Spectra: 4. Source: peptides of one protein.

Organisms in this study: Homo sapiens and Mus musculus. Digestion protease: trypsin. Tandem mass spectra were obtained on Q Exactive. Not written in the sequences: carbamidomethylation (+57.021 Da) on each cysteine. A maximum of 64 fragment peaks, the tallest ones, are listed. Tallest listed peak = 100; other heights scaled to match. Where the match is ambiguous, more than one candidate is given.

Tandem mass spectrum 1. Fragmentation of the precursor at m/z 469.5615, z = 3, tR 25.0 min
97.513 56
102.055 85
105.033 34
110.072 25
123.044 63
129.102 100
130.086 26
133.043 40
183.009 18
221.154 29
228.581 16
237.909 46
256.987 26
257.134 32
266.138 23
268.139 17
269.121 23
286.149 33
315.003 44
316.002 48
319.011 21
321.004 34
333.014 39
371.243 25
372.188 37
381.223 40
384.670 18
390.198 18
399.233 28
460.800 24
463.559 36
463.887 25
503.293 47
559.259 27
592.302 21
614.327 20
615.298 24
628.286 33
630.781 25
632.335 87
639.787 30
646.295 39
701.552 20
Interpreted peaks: y4 503.29; y5 632.34; b2 286.15; b3 399.23; b4 559.26; b5 646.30; b10++ 630.78; y1-H2O 129.10; y1-NH3 130.09; y5-H2O 614.33; y5-NH3 615.30; y6-H2O++ 372.19; b2-H2O 268.14; b2-NH3 269.12; b3-H2O 381.22; b5-H2O 628.29; a1 102.06; a3 371.24; precursor-H2O+++ 463.56; precursor-NH3+++ 463.89; Imm-C(cam) 133.04
ID: ERICSEEERAK - 99%

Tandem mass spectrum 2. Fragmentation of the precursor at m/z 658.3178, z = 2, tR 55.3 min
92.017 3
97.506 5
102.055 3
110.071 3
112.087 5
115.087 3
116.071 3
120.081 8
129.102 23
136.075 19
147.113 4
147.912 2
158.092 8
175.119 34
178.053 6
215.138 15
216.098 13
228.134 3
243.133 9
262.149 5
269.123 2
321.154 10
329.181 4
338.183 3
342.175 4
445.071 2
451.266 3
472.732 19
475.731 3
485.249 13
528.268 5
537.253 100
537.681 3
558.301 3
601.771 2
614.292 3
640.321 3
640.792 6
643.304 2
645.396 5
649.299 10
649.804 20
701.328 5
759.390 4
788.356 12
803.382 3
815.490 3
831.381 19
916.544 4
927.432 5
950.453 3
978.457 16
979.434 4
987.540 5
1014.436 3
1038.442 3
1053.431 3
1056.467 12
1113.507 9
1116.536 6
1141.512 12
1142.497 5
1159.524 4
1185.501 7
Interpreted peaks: y1 175.12; y2 338.18; y3 485.25; y4 614.29; y5 701.33; y6 788.36; y7++ 472.73; y8++ 537.25; y9++ 601.77; b2 243.13; b7 831.38; b8 978.46; b9 1141.51; y1-NH3 158.09; y2-NH3 321.15; y7-NH3 927.43; y8-NH3 1056.47; a2 215.14; a7 803.38; a8 950.45; precursor-NH3++ 649.80; Imm-E 102.06; Imm-R-NH3 112.09; Imm-F 120.08; Imm-Y 136.08
ID: LEERSSEFYR - 99%

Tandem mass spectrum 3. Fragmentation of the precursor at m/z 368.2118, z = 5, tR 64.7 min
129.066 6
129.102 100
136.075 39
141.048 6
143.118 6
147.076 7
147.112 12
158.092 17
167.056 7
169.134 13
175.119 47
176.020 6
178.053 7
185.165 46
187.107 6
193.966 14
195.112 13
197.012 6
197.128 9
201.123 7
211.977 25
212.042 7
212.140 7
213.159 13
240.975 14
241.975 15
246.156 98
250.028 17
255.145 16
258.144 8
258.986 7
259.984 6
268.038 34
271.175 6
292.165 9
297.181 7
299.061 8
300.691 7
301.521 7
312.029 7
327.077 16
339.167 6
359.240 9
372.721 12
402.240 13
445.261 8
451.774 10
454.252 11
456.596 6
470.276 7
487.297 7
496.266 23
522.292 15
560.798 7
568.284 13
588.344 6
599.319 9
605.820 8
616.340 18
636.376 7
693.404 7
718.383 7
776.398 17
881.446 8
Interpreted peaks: y1 175.12; y2 246.16; y3 359.24; y4 487.30; y5 616.34; y6++ 372.72; y7++ 454.25; b2 213.16; y1-NH3 158.09; y4-NH3 470.28; y5-NH3 599.32; a2 185.17; Imm-Y 136.08
ID: VLKKQDAFYKEQLAR - 99%

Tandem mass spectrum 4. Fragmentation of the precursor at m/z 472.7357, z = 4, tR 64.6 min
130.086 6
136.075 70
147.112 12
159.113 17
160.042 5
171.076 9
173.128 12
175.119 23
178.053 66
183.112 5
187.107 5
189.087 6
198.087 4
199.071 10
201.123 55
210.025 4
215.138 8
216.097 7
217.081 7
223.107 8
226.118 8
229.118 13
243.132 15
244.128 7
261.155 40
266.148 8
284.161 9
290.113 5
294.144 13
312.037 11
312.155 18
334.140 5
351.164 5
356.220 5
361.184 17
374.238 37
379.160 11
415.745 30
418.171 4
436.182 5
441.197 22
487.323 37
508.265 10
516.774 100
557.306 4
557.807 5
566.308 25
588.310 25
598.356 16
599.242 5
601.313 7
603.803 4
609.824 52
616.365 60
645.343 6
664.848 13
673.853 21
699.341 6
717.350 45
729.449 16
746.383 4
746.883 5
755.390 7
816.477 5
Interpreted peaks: y1 175.12; y6++ 415.75; y8++ 516.77; y9++ 566.31; y10++ 609.82; y11++ 645.34; y12++ 673.85; y13++ 755.39; b4 379.16; b6 599.24; y8-NH3++ 508.27; y9-H2O++ 557.31; y10-NH3++ 601.31; y12-H2O++ 664.85; y13-H2O++ 746.38; b3-H2O 290.11; a2 223.11; a4 351.16; SGA-H2O internal 198.09; SGA internal 216.10; Imm-Y 136.08; y9-H2O++ 13C 557.81; y13-H2O++ 13C 746.88
ID: YSGAYGASVSDEELKRR - 99%

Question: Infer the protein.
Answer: MICOS complex subunit MIC19 (CHCHD3, Q9NX63, Homo sapiens).

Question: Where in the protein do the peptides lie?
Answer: YSGAYGASVSDEELKRR (49-65), ERICSEEERAK (109-119), VLKKQDAFYKEQLAR (133-147), LEERSSEFYR (148-157).

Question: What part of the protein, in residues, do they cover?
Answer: Coverage by residue: 53 of 227 (23%).